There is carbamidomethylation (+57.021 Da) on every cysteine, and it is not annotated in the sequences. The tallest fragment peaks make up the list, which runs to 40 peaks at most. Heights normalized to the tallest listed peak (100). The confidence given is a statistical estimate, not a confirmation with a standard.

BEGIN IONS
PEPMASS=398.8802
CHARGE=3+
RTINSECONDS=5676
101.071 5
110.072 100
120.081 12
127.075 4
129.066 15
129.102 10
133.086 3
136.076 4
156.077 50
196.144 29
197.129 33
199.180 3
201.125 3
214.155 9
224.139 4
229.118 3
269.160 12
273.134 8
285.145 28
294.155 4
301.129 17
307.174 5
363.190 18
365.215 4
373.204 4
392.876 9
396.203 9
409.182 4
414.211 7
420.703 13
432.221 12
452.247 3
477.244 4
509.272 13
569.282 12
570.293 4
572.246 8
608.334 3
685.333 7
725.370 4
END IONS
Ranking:
- QILDGVHYLH (prob. 99%)
Modifications: none; Elemental formula: C55H83N15O15; Mass error: -0.4 ppm; From protein: Death-associated protein kinase 3 (DAPK3, O43293); Residues: 122-131; Protein's organism: Homo sapiens; Observed mass: 1193.619 Da; Residues the ladder does not order: Q1-I2, G5-V6
Ions assigned:
110.072,Imm-H
156.077,y1
285.145,y4(2+)
363.190,y6(2+)
301.129,int HY
420.703,y7(2+)
509.272,b5-H2O
432.221,y3
269.160,y2
569.282,y4
214.155,a2
392.876,p-H2O(3+)
273.134,int HY-CO
414.211,y3-H2O
101.071,a1
409.182,int DGVH
136.076,Imm-Y
477.244,y8(2+)
224.139,b2-H2O
725.370,y6
373.204,b7-H2O(2+)
294.155,int GVH
229.118,int LD
608.334,b6-H2O
201.125,int LD-CO
452.247,b4-H2O

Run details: Derived from Homo sapiens. Experimental condition: material: cultured cells; method: SILAC triplex (light, medium, heavy), Q Exactive HCD DDA; mixed cell types: embryonic stem cells, embryonic stem cell-derived MSC, bone marrow-derived MSC; extract: nuclear protein fraction; fraction: 7. Acquired with HCD fragmentation.